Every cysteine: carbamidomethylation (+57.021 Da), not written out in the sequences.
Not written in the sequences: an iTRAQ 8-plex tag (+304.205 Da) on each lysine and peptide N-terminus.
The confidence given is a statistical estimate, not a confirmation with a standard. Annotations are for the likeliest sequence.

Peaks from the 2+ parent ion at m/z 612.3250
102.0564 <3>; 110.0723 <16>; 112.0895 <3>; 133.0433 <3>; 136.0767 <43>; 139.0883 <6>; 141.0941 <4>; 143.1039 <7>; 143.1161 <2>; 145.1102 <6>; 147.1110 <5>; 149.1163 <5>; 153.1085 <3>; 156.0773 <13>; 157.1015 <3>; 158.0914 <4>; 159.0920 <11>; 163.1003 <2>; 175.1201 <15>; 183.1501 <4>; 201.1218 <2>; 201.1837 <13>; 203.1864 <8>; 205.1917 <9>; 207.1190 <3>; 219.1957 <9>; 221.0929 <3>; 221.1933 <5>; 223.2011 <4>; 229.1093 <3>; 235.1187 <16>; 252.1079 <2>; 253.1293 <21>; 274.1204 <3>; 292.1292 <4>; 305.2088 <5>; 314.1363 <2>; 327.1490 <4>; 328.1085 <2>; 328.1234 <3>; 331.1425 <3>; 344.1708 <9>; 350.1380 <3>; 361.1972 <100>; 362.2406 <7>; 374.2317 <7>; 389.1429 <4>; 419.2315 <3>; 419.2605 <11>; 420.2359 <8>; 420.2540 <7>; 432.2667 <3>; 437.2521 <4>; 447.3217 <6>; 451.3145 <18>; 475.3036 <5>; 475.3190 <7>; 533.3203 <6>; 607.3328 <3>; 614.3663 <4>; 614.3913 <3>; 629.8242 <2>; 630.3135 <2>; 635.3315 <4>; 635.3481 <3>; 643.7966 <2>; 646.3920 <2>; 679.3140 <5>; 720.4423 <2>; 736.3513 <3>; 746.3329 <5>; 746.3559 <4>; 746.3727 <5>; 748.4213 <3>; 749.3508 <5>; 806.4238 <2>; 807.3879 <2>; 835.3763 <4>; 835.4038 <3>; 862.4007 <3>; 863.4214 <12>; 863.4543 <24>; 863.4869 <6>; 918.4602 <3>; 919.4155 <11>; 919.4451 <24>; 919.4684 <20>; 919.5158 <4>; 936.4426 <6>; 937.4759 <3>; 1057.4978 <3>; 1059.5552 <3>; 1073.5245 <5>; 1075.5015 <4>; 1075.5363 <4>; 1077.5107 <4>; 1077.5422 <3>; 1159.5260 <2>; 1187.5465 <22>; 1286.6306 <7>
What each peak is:
* 175.12 = y1
* 361.20 = y2
* 749.35 = y5
* 362.24 = b1
* 475.32 = b2
* 635.35 = b3
* 748.42 = b4
* 863.45 = b5
* 158.09 = y1-NH3
* 344.17 = y2-NH3
* 447.32 = a2
* 720.44 = a4
* 133.04 = Imm-C(cam)
* 159.09 = Imm-W
Ranking: {"GICIDWR": 0.98}
Mods: only the fixed ones
Molecular formula: C47[13C]7H86N15[15N]O14S
Calculated mass: 1222.6435 Da
Error: -6.6 ppm
Share of listed intensity explained: 27%
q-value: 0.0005
Order not fixed by the main ion series: none

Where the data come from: The sample was prepared from Felis catus. Conditions of this sample: time: 7 days post-infection. Protease for the digest: trypsin. The instrument in this experiment was TripleTOF 5600.